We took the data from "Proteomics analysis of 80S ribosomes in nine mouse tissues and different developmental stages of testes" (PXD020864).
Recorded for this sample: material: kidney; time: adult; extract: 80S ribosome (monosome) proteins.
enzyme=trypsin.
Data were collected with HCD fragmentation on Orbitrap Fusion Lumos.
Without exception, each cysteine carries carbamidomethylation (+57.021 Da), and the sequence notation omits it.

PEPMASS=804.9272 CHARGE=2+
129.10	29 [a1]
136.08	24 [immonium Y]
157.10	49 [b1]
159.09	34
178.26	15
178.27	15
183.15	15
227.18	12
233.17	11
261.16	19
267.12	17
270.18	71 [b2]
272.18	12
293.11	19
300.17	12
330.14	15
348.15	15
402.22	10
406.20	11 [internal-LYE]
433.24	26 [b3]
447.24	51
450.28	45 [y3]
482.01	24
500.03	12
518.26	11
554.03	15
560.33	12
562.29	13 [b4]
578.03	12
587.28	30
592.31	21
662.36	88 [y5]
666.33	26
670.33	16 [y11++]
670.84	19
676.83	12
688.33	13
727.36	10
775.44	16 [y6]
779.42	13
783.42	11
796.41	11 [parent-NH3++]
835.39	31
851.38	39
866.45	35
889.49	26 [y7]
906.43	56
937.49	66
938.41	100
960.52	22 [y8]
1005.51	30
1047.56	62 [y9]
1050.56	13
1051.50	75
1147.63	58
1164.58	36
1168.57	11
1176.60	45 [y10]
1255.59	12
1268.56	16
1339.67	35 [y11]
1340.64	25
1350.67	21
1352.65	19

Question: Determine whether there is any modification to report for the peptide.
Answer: Yes. Modification entry: carbamylation on the N-terminus.

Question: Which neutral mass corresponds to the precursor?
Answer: The calculation (m/z − 1.00728) × 2 returns 1607.840 Da.

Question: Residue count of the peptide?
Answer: The peptide has 13 residues.

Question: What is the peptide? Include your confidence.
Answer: [Carbamyl]-LLYESANIPDFRK
Match probability: 85%